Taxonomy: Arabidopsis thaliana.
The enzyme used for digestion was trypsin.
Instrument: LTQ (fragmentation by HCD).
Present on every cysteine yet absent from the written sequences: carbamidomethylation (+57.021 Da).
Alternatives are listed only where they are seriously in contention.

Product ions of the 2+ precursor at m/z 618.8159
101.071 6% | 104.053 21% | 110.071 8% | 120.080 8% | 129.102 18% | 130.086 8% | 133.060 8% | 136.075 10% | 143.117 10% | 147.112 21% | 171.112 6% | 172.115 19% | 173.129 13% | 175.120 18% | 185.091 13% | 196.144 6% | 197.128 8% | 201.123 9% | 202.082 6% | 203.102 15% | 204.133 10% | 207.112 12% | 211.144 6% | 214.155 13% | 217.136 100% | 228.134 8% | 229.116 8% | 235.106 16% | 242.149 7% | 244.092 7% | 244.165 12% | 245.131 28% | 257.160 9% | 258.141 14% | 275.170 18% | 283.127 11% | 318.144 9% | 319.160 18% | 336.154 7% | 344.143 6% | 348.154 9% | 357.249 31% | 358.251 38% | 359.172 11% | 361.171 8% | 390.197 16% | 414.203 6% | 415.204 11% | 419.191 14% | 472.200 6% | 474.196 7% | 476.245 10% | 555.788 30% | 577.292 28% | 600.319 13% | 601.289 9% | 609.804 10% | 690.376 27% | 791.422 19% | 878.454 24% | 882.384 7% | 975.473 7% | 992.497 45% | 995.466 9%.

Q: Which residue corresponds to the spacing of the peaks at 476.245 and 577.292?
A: Subtraction gives 101.047, which matches the residue mass of threonine (T) (101.048).

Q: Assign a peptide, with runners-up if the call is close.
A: MLNSTLTATER, 99%

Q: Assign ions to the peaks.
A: 104.05 is imm M; 175.12 is y(1); 217.14 is a(2); 245.13 is b(2); 359.17 is b(3); 476.25 is y(4); 577.29 is y(5); 609.80 is p-H2O^2; 690.38 is y(6); 791.42 is y(7); 878.45 is y(8); 975.47 is y(9)-NH3; 992.50 is y(9)